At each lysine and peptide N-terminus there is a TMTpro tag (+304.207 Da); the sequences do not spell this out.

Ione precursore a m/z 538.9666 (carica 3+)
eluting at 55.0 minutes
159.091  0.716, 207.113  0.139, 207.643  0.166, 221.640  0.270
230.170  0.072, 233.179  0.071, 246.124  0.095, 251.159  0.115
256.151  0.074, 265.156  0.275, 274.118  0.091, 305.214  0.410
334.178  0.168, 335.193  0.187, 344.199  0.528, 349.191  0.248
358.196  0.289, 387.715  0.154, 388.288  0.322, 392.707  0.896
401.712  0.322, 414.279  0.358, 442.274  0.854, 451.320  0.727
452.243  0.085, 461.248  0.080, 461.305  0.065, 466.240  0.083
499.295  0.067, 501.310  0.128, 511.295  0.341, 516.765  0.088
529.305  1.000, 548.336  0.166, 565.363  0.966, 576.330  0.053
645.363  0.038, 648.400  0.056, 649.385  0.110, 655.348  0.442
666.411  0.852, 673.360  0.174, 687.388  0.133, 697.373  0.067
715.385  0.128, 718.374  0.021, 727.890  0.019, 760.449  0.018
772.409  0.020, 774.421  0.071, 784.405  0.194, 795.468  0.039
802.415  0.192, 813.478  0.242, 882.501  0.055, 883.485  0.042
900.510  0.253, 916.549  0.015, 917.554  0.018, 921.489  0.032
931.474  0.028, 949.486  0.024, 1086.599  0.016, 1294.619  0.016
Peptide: HSWSFTNK
Est. probability: 99%
Alternatives: none in contention
Calculated monoisotopic mass: 1613.8811 Da | Bond coverage: 7 of 7 | Neutral mass: 1613.878 Da | Order not fixed by the main ion series: none
Fragment ions:
159.091  0.716 W immonium, 207.113  0.139 n/a, 207.643  0.166 n/a, 221.640  0.270 b(1)++
230.170  0.072 n/a, 233.179  0.071 n/a, 246.124  0.095 int(SW-CO), 251.159  0.115 n/a
256.151  0.074 b(2)-H2O++, 265.156  0.275 b(2)++, 274.118  0.091 int(SW), 305.214  0.410 cleaved tag
334.178  0.168 n/a, 335.193  0.187 n/a, 344.199  0.528 n/a, 349.191  0.248 b(3)-H2O++
358.196  0.289 b(3)++, 387.715  0.154 n/a, 388.288  0.322 n/a, 392.707  0.896 b(4)-H2O++
401.712  0.322 b(4)++, 414.279  0.358 a(1)+, 442.274  0.854 b(1)+, 451.320  0.727 y(1)+
452.243  0.085 n/a, 461.248  0.080 n/a, 461.305  0.065 n/a, 466.240  0.083 b(5)-H2O++
499.295  0.067 n/a, 501.310  0.128 a(2)+, 511.295  0.341 b(2)-H2O+, 516.765  0.088 b(6)-H2O++
529.305  1.000 b(2)+, 548.336  0.166 y(2)-NH3+, 565.363  0.966 y(2)+, 576.330  0.053 n/a
645.363  0.038 n/a, 648.400  0.056 y(3)-H2O+, 649.385  0.110 y(3)-NH3+, 655.348  0.442 n/a
666.411  0.852 y(3)+, 673.360  0.174 n/a, 687.388  0.133 a(3)+, 697.373  0.067 b(3)-H2O+
715.385  0.128 b(3)+, 718.374  0.021 n/a, 727.890  0.019 n/a, 760.449  0.018 n/a
772.409  0.020 n/a, 774.421  0.071 a(4)+, 784.405  0.194 b(4)-H2O+, 795.468  0.039 y(4)-H2O+
802.415  0.192 b(4)+, 813.478  0.242 y(4)+, 882.501  0.055 y(5)-H2O+, 883.485  0.042 y(5)-NH3+
900.510  0.253 y(5)+, 916.549  0.015 n/a, 917.554  0.018 n/a, 921.489  0.032 a(5)+
931.474  0.028 b(5)-H2O+, 949.486  0.024 b(5)+, 1086.599  0.016 y(6)+, 1294.619  0.016 n/a

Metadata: The sample was sourced from Bdellovibrio bacteriovorus HD100. Experimental condition: strain: HD100 and K-12 MG1655; material: cell pellet; genotype: wild type; medium: Ca/HEPES buffer. Protease for the digest: trypsin. Measurements were performed with Orbitrap Fusion Lumos as the instrument.